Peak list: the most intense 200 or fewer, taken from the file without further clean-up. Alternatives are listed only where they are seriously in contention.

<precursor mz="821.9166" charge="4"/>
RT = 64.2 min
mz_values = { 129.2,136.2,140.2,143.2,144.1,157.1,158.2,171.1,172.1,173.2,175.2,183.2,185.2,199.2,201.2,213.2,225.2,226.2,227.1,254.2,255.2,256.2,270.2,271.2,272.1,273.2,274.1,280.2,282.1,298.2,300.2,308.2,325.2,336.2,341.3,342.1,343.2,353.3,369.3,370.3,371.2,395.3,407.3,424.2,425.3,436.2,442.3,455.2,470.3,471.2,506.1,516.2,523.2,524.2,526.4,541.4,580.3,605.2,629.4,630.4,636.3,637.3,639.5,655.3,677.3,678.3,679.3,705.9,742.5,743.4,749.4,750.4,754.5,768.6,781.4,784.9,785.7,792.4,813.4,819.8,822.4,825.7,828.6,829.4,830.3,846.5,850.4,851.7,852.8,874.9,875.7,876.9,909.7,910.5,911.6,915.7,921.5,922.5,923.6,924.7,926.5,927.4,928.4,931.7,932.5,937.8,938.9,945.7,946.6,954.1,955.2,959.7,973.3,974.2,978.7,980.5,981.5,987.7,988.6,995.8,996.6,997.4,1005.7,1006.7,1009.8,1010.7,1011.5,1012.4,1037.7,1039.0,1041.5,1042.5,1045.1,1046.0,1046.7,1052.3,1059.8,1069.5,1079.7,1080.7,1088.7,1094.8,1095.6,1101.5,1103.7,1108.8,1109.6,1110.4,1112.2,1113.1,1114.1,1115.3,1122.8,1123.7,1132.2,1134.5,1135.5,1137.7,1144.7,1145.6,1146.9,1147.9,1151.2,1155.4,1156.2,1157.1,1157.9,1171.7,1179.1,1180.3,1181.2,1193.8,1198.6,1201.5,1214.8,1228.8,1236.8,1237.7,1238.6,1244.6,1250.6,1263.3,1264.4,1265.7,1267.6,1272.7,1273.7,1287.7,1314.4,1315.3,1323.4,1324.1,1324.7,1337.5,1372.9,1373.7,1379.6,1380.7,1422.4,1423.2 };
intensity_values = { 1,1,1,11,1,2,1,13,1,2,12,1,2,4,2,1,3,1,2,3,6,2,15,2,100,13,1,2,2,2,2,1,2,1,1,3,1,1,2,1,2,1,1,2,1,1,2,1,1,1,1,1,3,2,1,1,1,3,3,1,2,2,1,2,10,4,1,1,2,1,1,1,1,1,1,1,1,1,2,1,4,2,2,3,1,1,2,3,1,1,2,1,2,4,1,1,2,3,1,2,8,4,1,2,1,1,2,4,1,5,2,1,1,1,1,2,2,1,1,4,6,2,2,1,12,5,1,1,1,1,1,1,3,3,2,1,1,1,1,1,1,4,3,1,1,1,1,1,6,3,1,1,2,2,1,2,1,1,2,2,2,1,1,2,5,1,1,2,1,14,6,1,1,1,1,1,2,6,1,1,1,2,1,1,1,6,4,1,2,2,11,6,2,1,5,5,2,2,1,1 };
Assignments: no ion series assigned
Plausible peptides: unknown
Measured neutral mass: 3283.637 Da

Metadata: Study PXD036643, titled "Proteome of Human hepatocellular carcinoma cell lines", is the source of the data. The analysed material came from Homo sapiens. Protease for the digest: trypsin. Instrument used: Q Exactive HF. Fragmentation used: HCD. MS2 resolution: low (0.5 m/z tolerance).